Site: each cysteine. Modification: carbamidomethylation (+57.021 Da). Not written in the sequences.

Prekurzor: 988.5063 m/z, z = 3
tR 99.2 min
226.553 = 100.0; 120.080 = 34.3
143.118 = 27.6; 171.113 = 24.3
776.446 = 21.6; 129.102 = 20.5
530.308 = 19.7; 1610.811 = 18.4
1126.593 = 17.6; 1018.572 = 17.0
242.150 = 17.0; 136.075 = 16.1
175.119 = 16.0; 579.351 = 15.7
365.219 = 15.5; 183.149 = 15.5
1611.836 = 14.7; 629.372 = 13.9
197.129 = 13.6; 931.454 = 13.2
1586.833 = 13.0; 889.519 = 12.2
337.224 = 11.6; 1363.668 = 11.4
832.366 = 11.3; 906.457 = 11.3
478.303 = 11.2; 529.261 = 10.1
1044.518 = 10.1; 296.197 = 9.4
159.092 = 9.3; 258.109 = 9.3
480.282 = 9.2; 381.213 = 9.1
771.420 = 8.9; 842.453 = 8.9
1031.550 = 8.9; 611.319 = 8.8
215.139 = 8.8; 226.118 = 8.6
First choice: AVAGEANVPFFHISGSDFVELFVGVGAAR
Assignment confidence: 0.90
Runners-up: none found
Mods: none
Calculated mass: 2962.4977 Da
Precursor error: -0.2 ppm
Bond coverage: 10 of 28
Protein match: ATP-dependent zinc metalloprotease FtsH (ftsH, H9UAJ7)
Measured neutral mass: 2962.497 Da
Residues whose order the peaks leave open: A1-V2, G4-V8, P9-I13, S14-V19, G24-A28
Labelled peaks:
- 175.119: y1
- 530.308: y6
- 629.372: y7
- 776.446: y8
- 889.519: y9
- 1018.572: y10
- 1610.811: y16
- 1126.593: y21++
- 171.113: b2
- 242.150: b3
- 143.118: a2
- 258.109: internal AGE
- 120.080: immonium F

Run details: The sample material stems from Fervidobacterium pennivorans DSM 9078. Conditions of this sample: strain: DSM 9078; genome: CP003260. The enzyme used for digestion was trypsin. Recorded on Orbitrap Exploris 480.